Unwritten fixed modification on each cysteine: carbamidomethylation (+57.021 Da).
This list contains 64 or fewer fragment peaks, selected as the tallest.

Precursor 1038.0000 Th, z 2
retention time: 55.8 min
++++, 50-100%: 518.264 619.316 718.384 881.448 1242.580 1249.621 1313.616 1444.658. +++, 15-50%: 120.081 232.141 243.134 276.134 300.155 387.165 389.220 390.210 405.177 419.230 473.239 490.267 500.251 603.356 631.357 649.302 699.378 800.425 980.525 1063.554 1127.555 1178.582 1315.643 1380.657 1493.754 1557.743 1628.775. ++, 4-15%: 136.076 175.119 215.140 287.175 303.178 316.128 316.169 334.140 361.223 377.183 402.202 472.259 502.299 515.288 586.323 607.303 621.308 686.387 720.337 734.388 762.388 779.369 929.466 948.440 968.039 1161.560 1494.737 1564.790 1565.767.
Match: LEGFALMADM(+15.99)VYVTQSAGR
Certainty: 99%
PTMs: oxidation on M10; Cleavages seen: 17 of 18; Source protein: U5 small nuclear ribonucleoprotein 200 kDa helicase (SNRNP200, O75643); Protein's organism: Homo sapiens; Observed mass: 2073.985 Da
Peak labels:
- immonium F, 120.081
- immonium Y, 136.076
- y1, 175.119
- a2, 215.140
- y2, 232.141
- b2, 243.134
- GFA internal, 276.134
- b3, 300.155
- y3, 303.178
- EGF-H2O internal, 316.128
- ALM internal, 316.169
- EGF internal, 334.140
- GFAL internal, 389.220
- y4, 390.210
- EGFA internal, 405.177
- a5, 490.267
- b5-H2O, 500.251
- b5, 518.264
- y6, 619.316
- y7, 718.384
- a7, 734.388
- b7, 762.388
- y14^2, 779.369
- y8, 881.448
- y9, 980.525
- y10-CH4SO, 1063.554
- y10, 1127.555
- y11-CH4SO, 1178.582
- y11, 1242.580
- y12-CH4SO, 1249.621
- y12, 1313.616
- y13-CH4SO, 1380.657
- y13, 1444.658
- b14, 1557.743
- y15-CH4SO, 1564.790
- y15, 1628.775

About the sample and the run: Sample from Homo sapiens. Digestion of the proteins employed trypsin. For these spectra the fragmentation method was HCD.